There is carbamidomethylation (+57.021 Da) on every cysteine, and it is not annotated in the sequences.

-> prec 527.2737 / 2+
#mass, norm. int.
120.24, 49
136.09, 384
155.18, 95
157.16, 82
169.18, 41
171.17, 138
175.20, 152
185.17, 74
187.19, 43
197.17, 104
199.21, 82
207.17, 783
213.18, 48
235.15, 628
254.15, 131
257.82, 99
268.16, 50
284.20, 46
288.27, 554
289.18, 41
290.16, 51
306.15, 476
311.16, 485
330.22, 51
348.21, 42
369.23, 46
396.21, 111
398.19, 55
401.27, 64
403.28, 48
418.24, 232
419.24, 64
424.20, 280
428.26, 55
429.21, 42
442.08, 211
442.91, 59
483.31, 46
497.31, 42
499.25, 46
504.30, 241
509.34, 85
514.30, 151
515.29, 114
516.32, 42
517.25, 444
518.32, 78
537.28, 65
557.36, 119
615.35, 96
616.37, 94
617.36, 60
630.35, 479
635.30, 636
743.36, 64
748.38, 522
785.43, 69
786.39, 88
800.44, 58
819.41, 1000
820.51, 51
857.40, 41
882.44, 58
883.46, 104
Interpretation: AYALMTDIR (prob. 0.99)
Modifications: none
Elemental formula: C46H76N12O14S
Monoisotopic mass: 1052.5325 Da
Mass error: +0.4 ppm
Intensity explained: 52%
Cleavages seen: 7 of 8
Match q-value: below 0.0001
Measured neutral mass: 1052.533 Da
Fragment ions: 136.09 (immonium Y); 157.16 (y1-H2O); 175.20 (y1); 207.17 (a2); 235.15 (b2); 288.27 (y2); 306.15 (b3); 401.27 (b4-H2O); 403.28 (y3); 419.24 (b4); 504.30 (y4); 635.30 (y5); 748.38 (y6); 819.41 (y7); 820.51 (y7 iso1)

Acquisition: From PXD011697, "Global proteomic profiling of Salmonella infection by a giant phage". In terms of species, the sample is from Salmonella phage SPN3US. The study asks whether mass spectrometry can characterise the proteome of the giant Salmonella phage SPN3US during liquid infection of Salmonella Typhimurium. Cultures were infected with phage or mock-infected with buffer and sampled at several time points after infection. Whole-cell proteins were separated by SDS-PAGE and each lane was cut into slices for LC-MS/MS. The protein sample was treated with trypsin for digestion. Data were collected on Orbitrap Fusion Lumos. Fragment m/z values are accurate only to about 0.5.